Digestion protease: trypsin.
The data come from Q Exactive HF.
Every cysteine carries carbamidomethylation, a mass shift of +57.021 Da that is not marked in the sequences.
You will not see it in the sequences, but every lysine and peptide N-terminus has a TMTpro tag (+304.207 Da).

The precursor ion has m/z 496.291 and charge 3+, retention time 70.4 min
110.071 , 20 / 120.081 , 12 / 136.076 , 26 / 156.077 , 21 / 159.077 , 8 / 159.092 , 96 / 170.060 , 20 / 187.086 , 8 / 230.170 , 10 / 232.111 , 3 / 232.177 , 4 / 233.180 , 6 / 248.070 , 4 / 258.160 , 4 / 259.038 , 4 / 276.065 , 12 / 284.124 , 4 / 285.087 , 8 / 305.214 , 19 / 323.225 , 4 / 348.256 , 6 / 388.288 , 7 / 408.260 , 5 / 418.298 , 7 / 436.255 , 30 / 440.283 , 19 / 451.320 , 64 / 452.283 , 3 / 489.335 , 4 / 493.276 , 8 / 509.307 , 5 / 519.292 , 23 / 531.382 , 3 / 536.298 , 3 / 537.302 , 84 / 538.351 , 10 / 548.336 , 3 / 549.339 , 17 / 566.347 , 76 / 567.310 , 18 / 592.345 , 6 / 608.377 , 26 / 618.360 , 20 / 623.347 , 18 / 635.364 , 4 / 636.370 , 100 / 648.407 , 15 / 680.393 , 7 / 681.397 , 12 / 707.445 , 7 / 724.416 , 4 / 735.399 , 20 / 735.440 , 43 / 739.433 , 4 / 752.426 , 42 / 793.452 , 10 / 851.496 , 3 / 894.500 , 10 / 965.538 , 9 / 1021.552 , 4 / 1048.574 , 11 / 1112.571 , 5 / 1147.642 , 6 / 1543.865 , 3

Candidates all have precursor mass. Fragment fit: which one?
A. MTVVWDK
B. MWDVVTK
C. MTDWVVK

Answer: A
Matched b and y ions stand at 8 for A, 2 for B and 3 for C.

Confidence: near certain
Fragment annotation: 451.320: y1, 566.347: y2, 752.426: y3, 851.496: y4, 436.255: b1, 537.302: b2, 636.370: b3, 735.440: b4, 548.336: y2-H2O, 735.399: y3-NH3, 519.292: b2-H2O, 618.360: b3-H2O, 408.260: a1, 509.307: a2, 608.377: a3, 707.445: a4, 159.092: immonium W, 305.214: tag ion